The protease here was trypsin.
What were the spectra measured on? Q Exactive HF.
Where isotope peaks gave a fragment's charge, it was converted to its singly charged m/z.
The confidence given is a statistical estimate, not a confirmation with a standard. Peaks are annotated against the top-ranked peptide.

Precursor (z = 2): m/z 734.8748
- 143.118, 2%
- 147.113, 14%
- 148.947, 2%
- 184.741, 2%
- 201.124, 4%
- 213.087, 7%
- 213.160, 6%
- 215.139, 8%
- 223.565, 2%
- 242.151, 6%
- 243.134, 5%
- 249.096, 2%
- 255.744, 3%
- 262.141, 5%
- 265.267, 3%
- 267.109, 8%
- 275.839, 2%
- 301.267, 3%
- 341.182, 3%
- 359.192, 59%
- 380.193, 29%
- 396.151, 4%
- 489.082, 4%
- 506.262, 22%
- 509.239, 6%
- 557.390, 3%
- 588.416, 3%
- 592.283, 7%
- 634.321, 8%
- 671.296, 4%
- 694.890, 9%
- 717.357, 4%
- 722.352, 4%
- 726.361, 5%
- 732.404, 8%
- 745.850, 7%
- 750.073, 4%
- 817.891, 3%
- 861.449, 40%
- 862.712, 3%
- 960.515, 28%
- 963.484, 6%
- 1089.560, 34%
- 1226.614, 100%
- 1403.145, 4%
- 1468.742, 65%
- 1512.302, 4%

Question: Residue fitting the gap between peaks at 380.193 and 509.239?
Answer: With a residue mass of 129.043, glutamate (E) matches the gap of 129.046.

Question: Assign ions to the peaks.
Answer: y_1 +K at 147.113 | y_2 +D at 262.141 | y_3 +P at 359.192 | y_4 +F at 506.262 | y_5 +Q at 634.321 | y_7 +NI at 861.449 | y_8 +V at 960.515 | y_9 +E at 1089.560 | y_10 +H at 1226.614 | b_2 +LE at 243.134 | b_3 +H at 380.193 | b_4 +E at 509.239 | b_6 +VN at 722.352 | b_8 +IQ at 963.484 | y_3-H2O at 341.182 | a_2 at 215.139 | precursor-NH3 2+ at 726.361 | precursor at 1468.742 | internal-PD at 213.087 | internal-IQ at 242.151 | internal-EH-H2O at 249.096 | internal-EH at 267.109 | internal-EHE at 396.151

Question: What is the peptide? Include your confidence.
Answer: LEHEVNIQFPDK
Conf.: very high, 99%
Runners-up: -

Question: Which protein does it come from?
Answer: Vigilin (Hdlbp, Q8VDJ3), residues 1080 to 1091.

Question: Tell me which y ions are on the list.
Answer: y1, y2, y3, y4, y5, y7, y8, y9 and y10.